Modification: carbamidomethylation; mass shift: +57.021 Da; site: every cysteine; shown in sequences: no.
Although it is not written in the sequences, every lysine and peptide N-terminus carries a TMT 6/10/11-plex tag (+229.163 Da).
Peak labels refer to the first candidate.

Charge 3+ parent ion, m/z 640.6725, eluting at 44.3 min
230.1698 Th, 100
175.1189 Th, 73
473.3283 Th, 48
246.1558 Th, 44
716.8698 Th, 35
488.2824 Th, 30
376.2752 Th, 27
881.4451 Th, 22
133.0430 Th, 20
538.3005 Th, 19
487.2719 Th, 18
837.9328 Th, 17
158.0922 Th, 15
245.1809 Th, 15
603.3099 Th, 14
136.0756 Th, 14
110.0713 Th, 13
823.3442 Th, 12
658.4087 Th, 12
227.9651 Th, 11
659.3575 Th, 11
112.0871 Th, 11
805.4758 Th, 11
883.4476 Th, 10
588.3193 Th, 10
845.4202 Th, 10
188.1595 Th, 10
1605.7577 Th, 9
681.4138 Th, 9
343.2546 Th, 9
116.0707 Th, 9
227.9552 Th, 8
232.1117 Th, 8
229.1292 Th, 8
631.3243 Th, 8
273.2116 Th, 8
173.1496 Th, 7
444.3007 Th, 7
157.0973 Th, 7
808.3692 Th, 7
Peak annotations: {"imm. R-NH3": 112.0871, "y1-NH3": 158.0922, "y1": 175.1189, "y2-NH3": 229.1292, "tag ion": 230.1698, "y2": 246.1558, "a1": 273.2116, "b3": 487.2719, "y4": 488.2824, "y7++": 538.3005, "internal-DKD": 588.3193, "y5": 603.3099, "b5": 631.3243, "b9++": 659.3575, "b10++": 716.8698, "b12++": 837.9328, "b7": 845.4202}
Shortlist: {"AADGSVDKDDLEAR": "confident"}
PTMs: only the fixed ones | Mass error: -2.3 ppm | Matched intensity: 59% | Bonds covered: 7 of 13 | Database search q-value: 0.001 | Protein's organism: Drosophila melanogaster | Observed mass: 1918.996 Da

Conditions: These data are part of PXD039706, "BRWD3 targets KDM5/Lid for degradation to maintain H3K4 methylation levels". In terms of species, the sample is from Drosophila melanogaster. Experimental condition: material: embryos; time: 18-24 h after egg laying; extract: anti-HA immunoprecipitation; mixed conditions: BRWD3-HA IP and Oregon-R control IP, 3 replicates each. Digestion of the proteins employed trypsin. Tandem mass spectra were obtained on Orbitrap Fusion by means of HCD fragmentation.